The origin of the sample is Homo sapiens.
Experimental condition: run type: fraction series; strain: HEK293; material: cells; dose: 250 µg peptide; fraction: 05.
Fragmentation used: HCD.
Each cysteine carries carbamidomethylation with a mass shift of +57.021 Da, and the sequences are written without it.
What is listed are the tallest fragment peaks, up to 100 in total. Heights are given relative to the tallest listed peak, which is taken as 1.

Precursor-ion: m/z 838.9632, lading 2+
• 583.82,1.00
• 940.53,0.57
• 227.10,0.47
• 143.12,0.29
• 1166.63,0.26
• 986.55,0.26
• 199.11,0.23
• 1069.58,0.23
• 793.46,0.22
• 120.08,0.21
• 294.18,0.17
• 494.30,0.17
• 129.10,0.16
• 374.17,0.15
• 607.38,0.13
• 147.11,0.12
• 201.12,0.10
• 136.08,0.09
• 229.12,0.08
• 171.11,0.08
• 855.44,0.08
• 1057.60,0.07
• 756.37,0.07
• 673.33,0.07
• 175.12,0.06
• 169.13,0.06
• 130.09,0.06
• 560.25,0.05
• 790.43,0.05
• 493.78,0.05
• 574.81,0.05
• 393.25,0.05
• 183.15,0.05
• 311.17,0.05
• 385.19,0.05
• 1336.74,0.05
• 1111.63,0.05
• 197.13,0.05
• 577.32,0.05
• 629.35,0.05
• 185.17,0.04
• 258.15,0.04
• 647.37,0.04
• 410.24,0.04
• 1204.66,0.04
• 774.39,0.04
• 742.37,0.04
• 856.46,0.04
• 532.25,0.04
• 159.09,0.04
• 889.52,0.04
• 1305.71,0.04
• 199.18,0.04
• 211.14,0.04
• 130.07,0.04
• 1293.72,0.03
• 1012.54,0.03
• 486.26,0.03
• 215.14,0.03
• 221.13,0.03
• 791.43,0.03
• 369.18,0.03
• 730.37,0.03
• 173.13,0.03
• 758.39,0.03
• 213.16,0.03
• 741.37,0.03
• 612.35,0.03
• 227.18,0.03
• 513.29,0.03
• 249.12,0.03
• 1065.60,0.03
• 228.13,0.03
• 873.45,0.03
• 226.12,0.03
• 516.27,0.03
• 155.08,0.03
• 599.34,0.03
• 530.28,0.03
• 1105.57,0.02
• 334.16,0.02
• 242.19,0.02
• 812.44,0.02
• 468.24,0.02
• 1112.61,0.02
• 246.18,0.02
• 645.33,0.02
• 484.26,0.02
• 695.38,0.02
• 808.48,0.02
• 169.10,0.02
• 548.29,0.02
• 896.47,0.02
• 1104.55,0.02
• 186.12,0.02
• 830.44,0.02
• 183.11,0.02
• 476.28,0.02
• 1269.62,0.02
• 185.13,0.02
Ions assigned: {"147.11": "y1 +K", "294.18": "y2 +F", "393.25": "y3 +V", "494.30": "y4 +T", "607.38": "y5 +L", "793.46": "y6 +W", "940.53": "y7 +F", "1069.58": "y8 +E", "1166.63": "y9 +P", "583.82": "y9(2+)", "1336.74": "y11 +GI", "129.10": "y1-H2O", "130.09": "y1-NH3", "574.81": "y9-H2O(2+)", "830.44": "prec-NH3(2+)", "143.12": "GI-CO internal", "171.11": "GI internal", "173.13": "TV-CO internal", "183.11": "TV-H2O internal", "183.15": "IP-CO internal", "186.12": "KG internal", "197.13": "LT-H2O internal", "199.11": "PE-CO internal", "201.12": "TV internal", "211.14": "IP internal", "215.14": "LT internal", "227.10": "PE internal", "334.16": "FW internal", "374.17": "PEF internal", "548.29": "FWLT internal", "560.25": "PEFW internal", "673.33": "PEFWL internal", "774.39": "PEFWLT internal", "120.08": "immonium F", "159.09": "immonium W"}
Interpretation: DPKGIPEFWLTVFK
Match confidence: probable
Competing matches: none in contention
PTMs: none | Elemental formula: C83H121N17O20 | Precursor error: +8.6 ppm | Matched intensity: 67% | Protein's organism: Homo sapiens | Measured neutral mass: 1675.912 Da